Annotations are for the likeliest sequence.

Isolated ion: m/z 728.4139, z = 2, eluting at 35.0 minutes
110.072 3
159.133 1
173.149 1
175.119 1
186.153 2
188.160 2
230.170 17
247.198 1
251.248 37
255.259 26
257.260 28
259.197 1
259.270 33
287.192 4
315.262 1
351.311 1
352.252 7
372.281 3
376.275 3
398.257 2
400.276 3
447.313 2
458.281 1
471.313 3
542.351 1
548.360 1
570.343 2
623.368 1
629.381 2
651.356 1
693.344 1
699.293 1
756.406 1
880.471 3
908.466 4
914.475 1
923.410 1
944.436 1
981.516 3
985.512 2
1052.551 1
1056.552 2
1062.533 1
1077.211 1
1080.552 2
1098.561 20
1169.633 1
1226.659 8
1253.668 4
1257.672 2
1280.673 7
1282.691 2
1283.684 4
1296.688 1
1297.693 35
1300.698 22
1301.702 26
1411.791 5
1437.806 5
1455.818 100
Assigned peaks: 230.170 intact tag | 259.197 a1 | 287.192 b1 | 372.281 a2 | 376.275 y1 | 400.276 b2 | 447.313 y2 | 471.313 b3 | 542.351 b4 | 548.360 y3 | 629.381 b5 | 756.406 y5 | 880.471 a8 | 908.466 b8 | 914.475 y7 | 985.512 y8 | 1052.551 a10 | 1056.552 y9 | 1062.533 b10-H2O | 1080.552 b10 | 1169.633 y10 | 1455.818 p
Putative peptide: [TMT6plex]-GLAASAGETAK[TMT6plex] and a sodium ion in place of a proton (+21.982 Da), position not fixed by the fragments
Confidence in the match: tentative
Lower-ranked matches: none
Neutral mass: 1454.813 Da

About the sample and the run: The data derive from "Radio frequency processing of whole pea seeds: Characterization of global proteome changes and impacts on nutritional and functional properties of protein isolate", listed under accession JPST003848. Sample species: Lathyrus oleraceus subsp. oleraceus. Sample details: material: seed protein isolate. For digestion, trypsin was used. Instrument: Q Exactive.